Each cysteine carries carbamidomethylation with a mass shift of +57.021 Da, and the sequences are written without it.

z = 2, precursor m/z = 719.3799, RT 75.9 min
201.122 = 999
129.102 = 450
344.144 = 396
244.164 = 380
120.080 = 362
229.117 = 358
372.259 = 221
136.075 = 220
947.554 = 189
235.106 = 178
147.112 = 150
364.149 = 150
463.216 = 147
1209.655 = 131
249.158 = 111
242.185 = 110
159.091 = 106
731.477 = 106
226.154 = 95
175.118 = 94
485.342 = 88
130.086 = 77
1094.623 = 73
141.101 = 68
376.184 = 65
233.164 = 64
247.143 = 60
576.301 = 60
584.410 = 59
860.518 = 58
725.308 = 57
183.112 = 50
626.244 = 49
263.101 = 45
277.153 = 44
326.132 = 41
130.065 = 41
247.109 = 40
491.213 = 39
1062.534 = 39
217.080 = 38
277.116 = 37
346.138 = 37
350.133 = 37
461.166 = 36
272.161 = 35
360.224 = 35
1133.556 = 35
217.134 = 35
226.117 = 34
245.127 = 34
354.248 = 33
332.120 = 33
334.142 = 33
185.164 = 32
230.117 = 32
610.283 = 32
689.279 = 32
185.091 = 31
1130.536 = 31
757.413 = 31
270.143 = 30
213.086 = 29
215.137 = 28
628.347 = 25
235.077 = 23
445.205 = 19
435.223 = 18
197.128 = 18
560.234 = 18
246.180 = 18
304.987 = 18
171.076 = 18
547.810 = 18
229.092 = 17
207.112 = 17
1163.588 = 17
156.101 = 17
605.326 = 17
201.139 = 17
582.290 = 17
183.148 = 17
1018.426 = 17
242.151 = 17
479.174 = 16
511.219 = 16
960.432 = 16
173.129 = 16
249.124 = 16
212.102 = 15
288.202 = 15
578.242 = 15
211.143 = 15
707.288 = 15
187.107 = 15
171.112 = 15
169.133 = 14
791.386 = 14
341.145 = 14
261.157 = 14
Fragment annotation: 147.11 (y1), 244.16 (y2), 372.26 (y3), 485.34 (y4), 584.41 (y5), 731.48 (y6), 860.52 (y7), 947.55 (y8), 1094.62 (y9), 547.81 (y9++), 1209.66 (y10), 605.33 (y10++), 229.12 (b2), 344.14 (b3), 491.21 (b4), 578.24 (b5), 707.29 (b6), 129.10 (y1-H2O), 130.09 (y1-NH3), 226.15 (y2-H2O), 354.25 (y3-H2O), 326.13 (b3-H2O), 560.23 (b5-H2O), 689.28 (b6-H2O), 201.12 (a2), 463.22 (a4), 207.11 (int. FS-CO), 217.08 (int. SE), 235.11 (int. FS), 242.19 (int. IK), 247.14 (int. FV), 249.12 (int. EF-CO), 263.10 (int. DF), 277.12 (int. EF), 332.12 (int. DFS-H2O), 346.14 (int. FSE-H2O), 350.13 (int. DFS), 360.22 (int. FVI), 364.15 (int. FSE), 376.18 (int. LDF), 479.17 (int. DFSE), 511.22 (int. FSEF), 120.08 (imm. F)
Interpretation: DLDFSEFVIKPK
Probability: 99%
Theoretical neutral mass: 1436.7551 Da; Precursor error: -6.9 ppm; From protein: Ubiquitin carboxyl-terminal hydrolase 11 (Usp11, Q99K46); Position in protein: 810-821

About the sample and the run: Organism: Mus musculus. Conditions of this sample: material: male germ cells; fraction: fraction 3. The proteins had been digested by trypsin. Mass spectrometer: Q Exactive HF. Fragmentation method: HCD.